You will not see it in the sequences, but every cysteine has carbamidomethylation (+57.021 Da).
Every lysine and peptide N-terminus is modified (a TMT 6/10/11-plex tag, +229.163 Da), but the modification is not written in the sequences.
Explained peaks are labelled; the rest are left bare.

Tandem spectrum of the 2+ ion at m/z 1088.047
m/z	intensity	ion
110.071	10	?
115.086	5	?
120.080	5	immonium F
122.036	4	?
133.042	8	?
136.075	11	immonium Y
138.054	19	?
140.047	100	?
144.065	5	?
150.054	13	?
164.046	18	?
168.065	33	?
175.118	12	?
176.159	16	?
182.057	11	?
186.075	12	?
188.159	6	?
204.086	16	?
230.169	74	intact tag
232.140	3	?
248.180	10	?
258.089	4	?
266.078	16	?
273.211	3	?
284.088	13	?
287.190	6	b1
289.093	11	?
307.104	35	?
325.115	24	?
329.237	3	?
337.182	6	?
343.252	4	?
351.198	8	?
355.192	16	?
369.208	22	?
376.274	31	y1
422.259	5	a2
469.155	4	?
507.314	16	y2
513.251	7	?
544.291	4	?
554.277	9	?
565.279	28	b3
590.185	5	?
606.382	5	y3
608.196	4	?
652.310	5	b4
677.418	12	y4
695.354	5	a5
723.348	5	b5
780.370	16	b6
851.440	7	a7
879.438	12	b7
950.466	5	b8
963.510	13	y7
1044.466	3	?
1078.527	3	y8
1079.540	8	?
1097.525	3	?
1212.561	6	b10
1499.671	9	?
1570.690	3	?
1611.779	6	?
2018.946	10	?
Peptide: GYDSAGVAFDGNDAVMK (very high)
Elemental formula: C89[13C]8H149N21[15N]2O31S
Monoisotopic mass: 2174.0720 Da
Bond coverage: 13 of 16
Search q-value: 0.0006
Source protein: glutamine--fructose-6-phosphate transaminase (isomerizing) (NEMVEDRAFT_v1g175439, A7SXV0)
Position in protein: 34-50
Measured neutral mass: 2174.079 Da
Stretches of unproven order: Y2-D3, G11-D13

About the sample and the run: The analysed material came from Nematostella vectensis. Recorded for this sample: material: decellularized mesoglea (extracellular matrix). Peptides were produced with trypsin as the protease. Recorded on Q Exactive.